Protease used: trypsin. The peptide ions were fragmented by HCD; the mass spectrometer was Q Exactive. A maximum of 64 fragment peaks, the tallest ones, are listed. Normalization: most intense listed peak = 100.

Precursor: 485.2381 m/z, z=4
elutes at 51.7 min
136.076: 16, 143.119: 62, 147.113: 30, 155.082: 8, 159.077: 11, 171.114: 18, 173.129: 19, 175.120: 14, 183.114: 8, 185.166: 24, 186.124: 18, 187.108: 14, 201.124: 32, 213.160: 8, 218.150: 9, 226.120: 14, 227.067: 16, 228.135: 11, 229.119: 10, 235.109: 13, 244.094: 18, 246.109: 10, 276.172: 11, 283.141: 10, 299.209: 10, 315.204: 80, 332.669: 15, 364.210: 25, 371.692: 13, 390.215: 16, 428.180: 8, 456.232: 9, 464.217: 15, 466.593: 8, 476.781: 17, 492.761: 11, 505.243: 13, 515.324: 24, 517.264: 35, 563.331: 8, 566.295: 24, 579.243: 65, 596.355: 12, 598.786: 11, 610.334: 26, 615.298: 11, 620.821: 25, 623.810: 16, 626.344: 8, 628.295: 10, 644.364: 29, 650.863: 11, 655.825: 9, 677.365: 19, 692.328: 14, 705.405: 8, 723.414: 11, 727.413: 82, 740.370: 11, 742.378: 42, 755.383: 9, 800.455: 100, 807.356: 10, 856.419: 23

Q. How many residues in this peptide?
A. Its length is 17 residues.

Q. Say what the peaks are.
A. {"y(1) +K": 147.113, "y(2) +A": 218.150, "y(3) +P": 315.204, "y(5) +SD": 517.264, "y(7) +PQ": 742.378, "y(7)++": 371.692, "y(8) +N": 856.419, "y(9)++ +K": 492.761, "y(10)++ +F": 566.295, "y(11)++ +D": 623.810, "b(4)": 464.217, "b(5) +D": 579.243, "b(6) +L": 692.328, "b(7) +D": 807.356, "b(10)++ +FKN": 598.786, "y(2)-NH3": 201.124, "y(6)-NH3": 628.295, "y(11)-NH3++": 615.298, "b(3)-H2O": 283.141, "FKN internal": 390.215, "PQSD internal": 428.180, "DFKN internal": 505.243, "Imm-Y": 136.076}

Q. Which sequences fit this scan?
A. DGKYDLDFKNPQSDPAK (99%)

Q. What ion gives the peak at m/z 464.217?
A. The peak at m/z 464.217 is b(4): the first 4 residues (DGKY), charge 1+.

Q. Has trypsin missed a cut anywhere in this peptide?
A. Uncut after K3 and K9; total 2.

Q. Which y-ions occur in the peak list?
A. y1, y2, y3, y5, y7, y8, y9, y10 and y11.